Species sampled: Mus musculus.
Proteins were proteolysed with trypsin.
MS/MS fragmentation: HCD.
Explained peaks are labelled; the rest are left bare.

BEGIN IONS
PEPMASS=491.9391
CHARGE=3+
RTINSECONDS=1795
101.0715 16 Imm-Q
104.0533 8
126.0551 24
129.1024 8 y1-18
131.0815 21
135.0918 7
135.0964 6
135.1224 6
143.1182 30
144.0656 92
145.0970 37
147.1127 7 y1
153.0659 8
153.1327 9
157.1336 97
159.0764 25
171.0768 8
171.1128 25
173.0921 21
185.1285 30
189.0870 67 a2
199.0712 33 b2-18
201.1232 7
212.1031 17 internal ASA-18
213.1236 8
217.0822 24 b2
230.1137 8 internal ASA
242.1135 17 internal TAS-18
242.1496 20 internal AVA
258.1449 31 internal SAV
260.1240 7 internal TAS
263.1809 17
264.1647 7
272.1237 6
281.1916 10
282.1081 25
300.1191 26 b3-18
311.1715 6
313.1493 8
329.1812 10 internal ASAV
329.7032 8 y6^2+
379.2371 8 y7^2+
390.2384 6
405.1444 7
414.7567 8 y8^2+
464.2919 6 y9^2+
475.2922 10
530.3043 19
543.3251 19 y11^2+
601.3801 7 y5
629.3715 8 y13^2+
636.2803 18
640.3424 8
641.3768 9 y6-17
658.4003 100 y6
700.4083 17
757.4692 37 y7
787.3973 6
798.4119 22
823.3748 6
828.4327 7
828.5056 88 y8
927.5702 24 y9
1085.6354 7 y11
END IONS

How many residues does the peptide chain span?
It contains 15 residues.

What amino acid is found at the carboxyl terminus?
The residue is lysine (K).

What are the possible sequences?
1. DTTASAVAVGLRQGK: very high

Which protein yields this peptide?
Trifunctional enzyme subunit alpha, mitochondrial (Hadha, Q8BMS1), residues 520 to 534.

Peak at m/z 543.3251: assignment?
The peak at m/z 543.3251 belongs to y11^2+, i.e. the last 11 residues (SAVAVGLRQGK), charge 2+.